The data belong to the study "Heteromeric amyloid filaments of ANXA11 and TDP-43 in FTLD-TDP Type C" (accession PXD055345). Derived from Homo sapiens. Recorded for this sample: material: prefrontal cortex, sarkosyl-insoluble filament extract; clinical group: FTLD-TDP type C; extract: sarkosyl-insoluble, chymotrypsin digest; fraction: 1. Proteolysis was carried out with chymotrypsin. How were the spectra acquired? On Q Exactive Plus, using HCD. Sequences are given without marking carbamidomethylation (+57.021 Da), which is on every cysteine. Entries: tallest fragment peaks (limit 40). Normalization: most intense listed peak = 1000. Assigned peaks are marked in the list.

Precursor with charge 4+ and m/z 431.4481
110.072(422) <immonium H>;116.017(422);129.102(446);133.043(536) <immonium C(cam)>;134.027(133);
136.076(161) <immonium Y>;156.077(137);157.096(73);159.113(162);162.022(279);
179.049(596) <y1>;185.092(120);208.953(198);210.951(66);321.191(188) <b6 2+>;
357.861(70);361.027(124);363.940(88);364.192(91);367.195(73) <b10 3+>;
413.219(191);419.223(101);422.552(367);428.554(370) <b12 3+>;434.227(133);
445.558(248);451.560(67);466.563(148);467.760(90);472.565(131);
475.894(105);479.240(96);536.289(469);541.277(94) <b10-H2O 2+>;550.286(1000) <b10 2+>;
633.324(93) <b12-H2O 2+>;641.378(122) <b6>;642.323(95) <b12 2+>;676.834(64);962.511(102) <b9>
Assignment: VRAKADSAYHPSCTC (0.90)
Molecular formula: C70H111N23O24S2
Monoisotopic mass: 1721.7614 Da
Matched intensity: 45%
Bond coverage: 5 of 14
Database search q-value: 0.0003
Source protein: Choline dehydrogenase, mitochondrial (CHDH, Q8NE62)
Protein positions: 502-516
Neutral mass: 1721.763 Da
Order not shown by the fragments: V1-D6, S7-Y9, P11-S12, C13-T14